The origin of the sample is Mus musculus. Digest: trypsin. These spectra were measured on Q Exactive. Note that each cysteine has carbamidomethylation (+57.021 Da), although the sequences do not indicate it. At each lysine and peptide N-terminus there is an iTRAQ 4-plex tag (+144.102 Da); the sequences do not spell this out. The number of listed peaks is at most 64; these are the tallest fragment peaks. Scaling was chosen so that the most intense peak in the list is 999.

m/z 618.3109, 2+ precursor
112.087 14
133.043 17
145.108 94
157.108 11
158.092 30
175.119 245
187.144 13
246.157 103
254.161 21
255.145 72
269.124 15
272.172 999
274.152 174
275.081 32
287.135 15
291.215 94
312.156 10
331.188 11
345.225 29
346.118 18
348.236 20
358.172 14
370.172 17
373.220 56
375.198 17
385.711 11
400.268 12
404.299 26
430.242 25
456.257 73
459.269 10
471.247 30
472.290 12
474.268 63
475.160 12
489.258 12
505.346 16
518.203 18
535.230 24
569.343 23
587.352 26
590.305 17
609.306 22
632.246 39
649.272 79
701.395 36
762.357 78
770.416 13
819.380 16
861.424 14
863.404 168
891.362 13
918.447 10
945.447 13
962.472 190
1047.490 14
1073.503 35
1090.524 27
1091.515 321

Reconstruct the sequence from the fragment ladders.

The precursor m/z of 618.3109 at charge 2+ translates to a neutral mass of 1234.607 Da.

y ions, from the C-terminus, starting at water plus a proton (19.018):
y1 175.119: +156.101 = R
y3 375.198: +200.079 = maybe A + E; order not shown
y4 535.230: +160.032 = C(+57.02)
y5 649.272: +114.042 = N
y6 762.357: +113.085 = L/I
y7 863.404: +101.047 = T
y8 962.472: +99.068 = V
What is left from the last y ion to MH+: 273.14 = E with the terminal +144.10

The b series is read from the N-terminus and starts from a proton (1.007):
b1 274.152: +273.145 = E with the terminal +144.10
b2 373.220: +99.068 = V
b3 474.268: +101.048 = T
b4 587.352: +113.084 = L/I
b5 701.395: +114.043 = N
b6 861.424: +160.029 = C(+57.02)
From the end of the b ladder to the whole peptide (MH+, less water): 356.18 = a gap of unknown composition

That gives EVTLNC[200.079 Da]R; these steps do not settle the rest. I and L are not distinguished.

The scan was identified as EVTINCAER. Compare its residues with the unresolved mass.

200.079 Da is AE, whose residues add up to 200.080.
The peptide's calculated mass is 1234.610 Da.

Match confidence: very high
Assigned peaks:
imm. R-NH3	112.087
imm. C(cam)	133.043
cleaved tag	145.108
y1-H2O	157.108
y1-NH3	158.092
y1	175.119
a1	246.157
b1	274.152
int. NC	275.081
y2-NH3	287.135
a2	345.225
int. NCA	346.118
y3-NH3	358.172
b2	373.220
y3	375.198
b3-H2O	456.257
b3	474.268
int. NCAE	475.160
y4-NH3	518.203
y4	535.230
b4-H2O	569.343
b4	587.352
p-H2O++	609.306
y5-NH3	632.246
y5	649.272
b5	701.395
y6	762.357
b6	861.424
y7	863.404
y8-NH3	945.447
y8	962.472